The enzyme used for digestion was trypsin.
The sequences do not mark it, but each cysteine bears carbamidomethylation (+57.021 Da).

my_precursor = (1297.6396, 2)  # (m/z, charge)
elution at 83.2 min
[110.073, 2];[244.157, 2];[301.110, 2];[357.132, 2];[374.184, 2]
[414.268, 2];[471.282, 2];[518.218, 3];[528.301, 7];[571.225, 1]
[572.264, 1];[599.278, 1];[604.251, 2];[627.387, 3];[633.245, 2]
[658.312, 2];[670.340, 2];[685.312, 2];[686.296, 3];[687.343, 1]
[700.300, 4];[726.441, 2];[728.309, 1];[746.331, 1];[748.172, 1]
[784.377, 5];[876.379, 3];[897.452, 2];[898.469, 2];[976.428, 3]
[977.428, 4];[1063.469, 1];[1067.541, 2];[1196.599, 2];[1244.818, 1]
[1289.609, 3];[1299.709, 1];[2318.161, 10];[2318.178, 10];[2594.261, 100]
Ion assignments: 2594.261 is p | 2318.161 is y22 | 528.301 is y6 | 518.218 is b5 | 976.428 is b9 | 627.387 is y7 | 414.268 is y4 | 1067.541 is y20++ | 633.245 is b6 | 726.441 is y8 | 471.282 is y5 | 746.331 is b7 | 728.309 is b7-H2O
Candidates:
#1 FEPSGDLETPYEFEQVVVGGAVPK: 0.90
Precursor error: +2.3 ppm
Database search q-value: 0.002
Precursor neutral mass: 2593.265 Da